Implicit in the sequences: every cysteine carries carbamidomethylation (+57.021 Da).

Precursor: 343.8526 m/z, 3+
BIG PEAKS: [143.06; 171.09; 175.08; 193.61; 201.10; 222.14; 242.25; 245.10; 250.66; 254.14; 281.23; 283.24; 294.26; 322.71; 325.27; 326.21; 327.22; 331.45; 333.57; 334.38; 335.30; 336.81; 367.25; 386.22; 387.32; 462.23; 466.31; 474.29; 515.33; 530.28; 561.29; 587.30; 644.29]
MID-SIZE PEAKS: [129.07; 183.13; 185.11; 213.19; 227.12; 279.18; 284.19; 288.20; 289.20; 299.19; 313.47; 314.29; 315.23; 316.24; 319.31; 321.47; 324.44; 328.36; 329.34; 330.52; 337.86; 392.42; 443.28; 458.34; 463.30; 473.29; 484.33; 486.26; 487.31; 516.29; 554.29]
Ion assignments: 175.08 = y1, 386.22 = y3, 443.28 = y4, 250.66 = y5 2+, 279.18 = y6 2+, 473.29 = b4, 530.28 = b5, 587.30 = b6, 294.26 = b6 2+, 644.29 = b7, 322.71 = b7 2+
Candidate: IM[+15.9949]VLGGGPNR - near certain
Calculated monoisotopic mass: 1028.5437 Da | Error: -7.5 ppm | Matched intensity: 22% | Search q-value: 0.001 | Measured neutral mass: 1028.536 Da | Order not fixed by the main ion series: I1-L4, P8-N9

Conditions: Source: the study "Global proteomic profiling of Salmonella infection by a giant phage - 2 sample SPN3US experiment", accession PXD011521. Proteins were digested with trypsin. The instrument used was LTQ Orbitrap Velos. The fragment scans are low resolution (about ±0.5 m/z).